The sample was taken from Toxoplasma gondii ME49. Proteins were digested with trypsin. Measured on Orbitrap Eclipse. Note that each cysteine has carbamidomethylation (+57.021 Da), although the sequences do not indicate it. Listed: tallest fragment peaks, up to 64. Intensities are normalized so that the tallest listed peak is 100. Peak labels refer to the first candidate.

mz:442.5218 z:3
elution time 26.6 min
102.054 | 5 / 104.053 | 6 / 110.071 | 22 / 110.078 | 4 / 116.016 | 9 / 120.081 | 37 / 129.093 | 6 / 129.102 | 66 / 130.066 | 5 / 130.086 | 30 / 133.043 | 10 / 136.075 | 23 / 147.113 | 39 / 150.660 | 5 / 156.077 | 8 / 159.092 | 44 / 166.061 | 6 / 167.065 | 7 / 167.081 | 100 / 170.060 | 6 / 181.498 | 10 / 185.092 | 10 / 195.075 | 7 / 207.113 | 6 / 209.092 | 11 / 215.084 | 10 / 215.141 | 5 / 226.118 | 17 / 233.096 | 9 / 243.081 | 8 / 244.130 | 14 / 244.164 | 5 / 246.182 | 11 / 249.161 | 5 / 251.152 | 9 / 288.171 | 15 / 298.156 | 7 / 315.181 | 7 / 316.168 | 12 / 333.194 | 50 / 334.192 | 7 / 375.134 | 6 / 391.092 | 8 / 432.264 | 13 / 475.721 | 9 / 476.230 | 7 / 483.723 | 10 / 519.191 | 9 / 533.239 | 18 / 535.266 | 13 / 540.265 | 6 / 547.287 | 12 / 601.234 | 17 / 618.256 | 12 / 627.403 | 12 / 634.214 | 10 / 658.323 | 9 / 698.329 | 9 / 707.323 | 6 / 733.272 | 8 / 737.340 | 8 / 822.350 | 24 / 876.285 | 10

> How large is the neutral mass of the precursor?
The calculation (m/z − 1.00728) × 3 returns 1324.544 Da.

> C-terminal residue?
K, that is, lysine.

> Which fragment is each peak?
147.113 [y(1)] | 333.194 [y(2)] | 432.264 [y(3)] | 547.287 [y(4)] | 707.323 [y(5)] | 822.350 [y(6)] | 475.721 [y(7)^2] | 533.239 [y(8)^2] | 129.102 [y(1)-H2O] | 130.086 [y(1)-NH3] | 315.181 [y(2)-H2O] | 316.168 [y(2)-NH3] | 243.081 [b(2)-H2O] | 601.234 [b(5)-H2O] | 876.285 [b(7)-H2O] | 102.054 [a(1)] | 233.096 [a(2)] | 375.134 [internal CDV] | 391.092 [internal DCD] | 519.191 [internal DKDC] | 104.053 [Imm-M] | 133.043 [Imm-C(cam)] | 159.092 [Imm-W]

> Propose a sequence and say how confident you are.
EMDKDCDVWK
Assignment confidence: 99%

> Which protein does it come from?
Eukaryotic translation initiation factor 3 subunit L (TGME49_273460, A0A125YVE4), residues 234 to 243.

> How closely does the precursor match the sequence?
Error +0.6 ppm vs. calculated m/z 442.5215.

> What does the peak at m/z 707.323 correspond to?
The annotation at m/z 707.323 is y(5), which stands for the last 5 residues (CDVWK), charge 1+.

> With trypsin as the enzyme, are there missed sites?
Missed sites: 1, after K4.